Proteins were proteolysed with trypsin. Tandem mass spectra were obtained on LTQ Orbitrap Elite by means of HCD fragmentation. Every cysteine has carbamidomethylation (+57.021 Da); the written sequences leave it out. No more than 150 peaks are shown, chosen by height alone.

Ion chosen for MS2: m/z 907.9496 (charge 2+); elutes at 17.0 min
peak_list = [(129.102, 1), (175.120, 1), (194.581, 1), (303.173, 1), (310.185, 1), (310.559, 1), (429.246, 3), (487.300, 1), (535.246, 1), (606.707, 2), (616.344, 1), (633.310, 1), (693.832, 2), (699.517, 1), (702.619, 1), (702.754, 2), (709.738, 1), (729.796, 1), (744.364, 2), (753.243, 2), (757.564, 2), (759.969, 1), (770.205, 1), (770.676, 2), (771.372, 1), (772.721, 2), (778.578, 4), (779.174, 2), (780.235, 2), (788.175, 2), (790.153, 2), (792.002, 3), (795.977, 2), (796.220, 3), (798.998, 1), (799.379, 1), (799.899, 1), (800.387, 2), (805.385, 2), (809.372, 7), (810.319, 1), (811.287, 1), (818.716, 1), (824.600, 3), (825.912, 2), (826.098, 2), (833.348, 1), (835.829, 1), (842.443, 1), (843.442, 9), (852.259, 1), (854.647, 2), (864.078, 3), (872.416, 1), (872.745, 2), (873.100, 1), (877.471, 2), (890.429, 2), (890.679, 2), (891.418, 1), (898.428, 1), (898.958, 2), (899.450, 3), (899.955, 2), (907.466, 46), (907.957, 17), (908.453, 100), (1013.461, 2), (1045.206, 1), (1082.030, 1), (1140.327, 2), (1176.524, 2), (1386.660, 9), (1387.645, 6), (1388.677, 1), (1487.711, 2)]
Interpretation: AKQTPLYDQHVACGAR (99%)
Monoisotopic mass: 1813.8894 Da | Intensity explained: 17% | Bond coverage: 8 of 15 | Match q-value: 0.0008 | Stretches of unproven order: A1-Q3, P5-L6, Q9-H10, V11-C13, G14-A15
Fragment matches:
175.120,y1
303.173,y3
310.185,b3-H2O
429.246,b4
633.310,y6
693.832,y12++
744.364,y13++
799.379,y14-H2O++
898.428,y8
898.958,parent-H2O++
899.450,parent-NH3++
899.955,parent-NH3++ isotope
907.957,parent++
1013.461,y9
1176.524,y10
1386.660,y12
1487.711,y13